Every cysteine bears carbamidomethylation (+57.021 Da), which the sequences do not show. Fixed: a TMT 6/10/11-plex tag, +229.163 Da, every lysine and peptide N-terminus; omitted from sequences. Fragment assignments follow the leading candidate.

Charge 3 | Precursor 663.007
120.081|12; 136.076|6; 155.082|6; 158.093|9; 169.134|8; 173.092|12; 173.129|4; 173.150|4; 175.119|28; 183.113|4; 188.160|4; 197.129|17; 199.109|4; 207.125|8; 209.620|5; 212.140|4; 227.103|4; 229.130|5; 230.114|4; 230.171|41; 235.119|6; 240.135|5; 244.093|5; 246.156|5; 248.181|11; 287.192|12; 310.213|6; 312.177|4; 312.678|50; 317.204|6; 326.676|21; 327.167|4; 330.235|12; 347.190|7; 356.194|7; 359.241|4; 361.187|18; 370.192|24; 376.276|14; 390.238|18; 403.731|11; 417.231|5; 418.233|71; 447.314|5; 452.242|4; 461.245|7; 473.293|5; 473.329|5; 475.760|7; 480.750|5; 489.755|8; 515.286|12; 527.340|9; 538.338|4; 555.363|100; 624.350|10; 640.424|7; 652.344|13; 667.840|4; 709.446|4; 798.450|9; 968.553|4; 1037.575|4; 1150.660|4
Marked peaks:
y(1) +R: 175.119
y(2) +A: 246.156
y(3) +I: 359.241
y(5) +PV: 555.363
y(7) +QD: 798.450
y(9) +GL: 968.553
b(1) +G: 287.192
b(2) +M: 418.233
b(3) +P: 515.286
b(4) +H: 652.344
b(4)++: 326.676
b(5)++ +S: 370.192
y(1)-NH3: 158.093
y(2)-NH3: 229.130
y(5)-NH3: 538.338
y(10)-H3PO4: 1037.575
y(11)-H3PO4: 1150.660
b(5)-H2O++: 361.187
b(7)-H3PO4++: 461.245
b(8)-H3PO4++: 489.755
b(11)-H3PO4++: 667.840
a(2): 390.238
a(4): 624.350
int. PV-CO: 169.134
int. PV: 197.129
int. PH-CO: 207.125
int. PH: 235.119
int. QD: 244.093
int. PVI: 310.213
cleaved tag: 230.171
Plausible peptides: {"GMPHSLS(ph)GLQDPVIAR": "80%", "GMPHS(ph)LSGLQDPVIAR": "15%"}
Precursor neutral mass: 1985.999 Da

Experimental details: The sample under study is from Mus musculus. Recorded for this sample: material: cultured cortical neurons; time: 14-15 days in vitro; medium: Basal Medium Eagle with B-27, FBS, glucose, L-glutamine; extract: phosphopeptide enrichment; mixed conditions: control vector (channels 126-128C) and Slk knockdown shRNA (channels 129N-131). The proteins were cleaved with trypsin. Which instrument and fragmentation? Q Exactive and HCD.